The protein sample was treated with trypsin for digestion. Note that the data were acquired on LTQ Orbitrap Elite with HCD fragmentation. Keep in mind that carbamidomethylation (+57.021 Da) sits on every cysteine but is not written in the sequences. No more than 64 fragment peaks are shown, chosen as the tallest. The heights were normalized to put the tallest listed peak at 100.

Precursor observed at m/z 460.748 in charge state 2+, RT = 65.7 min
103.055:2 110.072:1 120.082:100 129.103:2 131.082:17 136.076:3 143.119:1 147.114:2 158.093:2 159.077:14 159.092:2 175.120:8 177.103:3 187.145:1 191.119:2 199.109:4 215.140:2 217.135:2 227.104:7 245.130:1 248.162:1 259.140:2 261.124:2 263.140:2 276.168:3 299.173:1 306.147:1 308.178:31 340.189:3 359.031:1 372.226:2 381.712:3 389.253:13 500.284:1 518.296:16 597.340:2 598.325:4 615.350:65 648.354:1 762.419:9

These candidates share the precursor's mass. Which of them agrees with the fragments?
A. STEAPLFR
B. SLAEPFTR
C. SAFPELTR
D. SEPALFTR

Select C (SAFPELTR). For the b and y ions, the match counts are 1 for A, 2 for B, 10 for C and 2 for D.

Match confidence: 99%
Interpreted peaks:
120.082,imm. F
131.082,a2
158.093,y1-NH3
159.077,b2
175.120,y1
187.145,LT-CO internal
199.109,PE-CO internal
215.140,LT internal
217.135,FP-CO internal
227.104,PE internal
245.130,FP internal
259.140,y2-NH3
276.168,y2
299.173,y5-H2O++
306.147,b3
308.178,y5++
340.189,PEL internal
372.226,y3-NH3
381.712,y6++
389.253,y3
500.284,y4-H2O
518.296,y4
597.340,y5-H2O
598.325,y5-NH3
615.350,y5
762.419,y6